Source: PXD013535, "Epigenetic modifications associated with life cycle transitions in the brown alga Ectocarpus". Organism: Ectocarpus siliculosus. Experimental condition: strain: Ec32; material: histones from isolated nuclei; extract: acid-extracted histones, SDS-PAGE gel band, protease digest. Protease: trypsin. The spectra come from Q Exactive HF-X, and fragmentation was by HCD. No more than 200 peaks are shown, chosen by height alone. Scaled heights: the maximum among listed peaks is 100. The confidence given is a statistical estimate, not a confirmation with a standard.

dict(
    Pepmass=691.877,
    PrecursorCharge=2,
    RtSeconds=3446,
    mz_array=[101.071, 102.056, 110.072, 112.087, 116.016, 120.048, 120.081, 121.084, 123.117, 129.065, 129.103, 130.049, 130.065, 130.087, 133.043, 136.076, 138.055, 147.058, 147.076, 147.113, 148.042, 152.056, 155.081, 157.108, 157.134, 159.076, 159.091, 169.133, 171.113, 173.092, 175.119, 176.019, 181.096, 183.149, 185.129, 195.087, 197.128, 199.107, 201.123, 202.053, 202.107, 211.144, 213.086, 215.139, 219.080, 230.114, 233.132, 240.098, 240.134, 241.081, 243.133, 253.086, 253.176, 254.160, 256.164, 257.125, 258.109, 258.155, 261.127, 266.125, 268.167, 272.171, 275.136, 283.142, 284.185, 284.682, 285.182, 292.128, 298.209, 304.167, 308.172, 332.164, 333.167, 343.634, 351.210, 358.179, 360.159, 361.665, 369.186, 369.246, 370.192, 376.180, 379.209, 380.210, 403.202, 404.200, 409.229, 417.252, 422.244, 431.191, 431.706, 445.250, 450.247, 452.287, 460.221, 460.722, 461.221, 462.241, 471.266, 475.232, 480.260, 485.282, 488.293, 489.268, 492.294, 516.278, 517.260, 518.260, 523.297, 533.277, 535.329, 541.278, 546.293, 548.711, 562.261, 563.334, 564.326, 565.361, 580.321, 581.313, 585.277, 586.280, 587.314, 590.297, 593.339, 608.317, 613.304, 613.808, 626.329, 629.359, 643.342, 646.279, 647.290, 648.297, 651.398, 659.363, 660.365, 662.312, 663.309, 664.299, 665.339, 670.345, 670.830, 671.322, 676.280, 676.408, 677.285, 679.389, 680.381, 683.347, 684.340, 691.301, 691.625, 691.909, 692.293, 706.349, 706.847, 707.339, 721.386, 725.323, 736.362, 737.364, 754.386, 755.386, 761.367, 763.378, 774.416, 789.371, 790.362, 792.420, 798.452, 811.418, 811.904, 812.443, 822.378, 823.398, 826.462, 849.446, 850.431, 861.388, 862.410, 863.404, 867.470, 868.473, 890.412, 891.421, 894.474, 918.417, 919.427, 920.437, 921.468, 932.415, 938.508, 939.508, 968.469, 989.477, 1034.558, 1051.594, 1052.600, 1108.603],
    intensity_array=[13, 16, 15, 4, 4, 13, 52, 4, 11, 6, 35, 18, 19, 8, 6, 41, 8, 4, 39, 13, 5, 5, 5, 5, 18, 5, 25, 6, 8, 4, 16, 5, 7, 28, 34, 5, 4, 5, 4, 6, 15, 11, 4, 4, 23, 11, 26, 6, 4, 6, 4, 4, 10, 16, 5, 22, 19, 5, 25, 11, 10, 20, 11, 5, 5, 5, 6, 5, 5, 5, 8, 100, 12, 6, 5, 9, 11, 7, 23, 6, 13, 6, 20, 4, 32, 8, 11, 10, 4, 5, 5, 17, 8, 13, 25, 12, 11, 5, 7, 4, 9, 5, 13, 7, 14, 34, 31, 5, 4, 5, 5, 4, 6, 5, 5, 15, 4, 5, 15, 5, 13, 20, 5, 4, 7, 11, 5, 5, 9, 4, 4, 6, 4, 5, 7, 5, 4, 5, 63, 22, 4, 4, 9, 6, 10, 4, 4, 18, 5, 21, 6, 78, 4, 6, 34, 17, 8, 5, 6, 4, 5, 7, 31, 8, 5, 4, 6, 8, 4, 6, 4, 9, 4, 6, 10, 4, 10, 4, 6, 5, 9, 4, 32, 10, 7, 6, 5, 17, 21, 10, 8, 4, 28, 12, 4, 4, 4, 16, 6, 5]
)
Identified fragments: y1 +Q = 147.076, y2 +Q = 275.136, y3 +T = 376.180, y4 +L = 489.268, y5 +H = 626.329, y6 +G = 683.347, y7 +A = 754.386, y8 +I = 867.470, y9 +A = 938.508, y10 +L = 1051.594, b2 +IA = 185.129, b3 +M[Oxidation] = 332.164, b4 +L = 445.250, y1-H2O = 129.065, y1-NH3 = 130.049, y2-H2O = 257.125, y2-NH3 = 258.109, y5-H2O = 608.317, y6-H2O = 665.339, y7-NH3 = 737.364, y7-NH3++ = 369.186, y10-NH3 = 1034.558, b3-CH4SO = 268.167, b5-CH4SO = 452.287, a2 = 157.134, a3 = 304.167, a4 = 417.252, int(AIA) = 256.164, int(AGH) = 266.125, int(GHL) = 308.172, int(IAGH) = 379.209, int(AM[Oxidation]LA) = 403.202, int(HLTQ) = 480.260, imm Q = 101.071, imm H = 110.072, b3 isotope = 333.167, int(IAGH) isotope = 380.210, y7 isotope = 755.386, y8 isotope = 868.473, y9 isotope = 939.508, y10 isotope = 1052.600
Candidates:
- IAM[Oxidation]LAIAGHLTQQ [high]
Modified residues: oxidation on M3
Molecular formula: C60H103N17O18S
Cleavages seen: 11 of 12
Specificity: one end was not made by the enzyme
Residues whose order the peaks leave open: I1-A2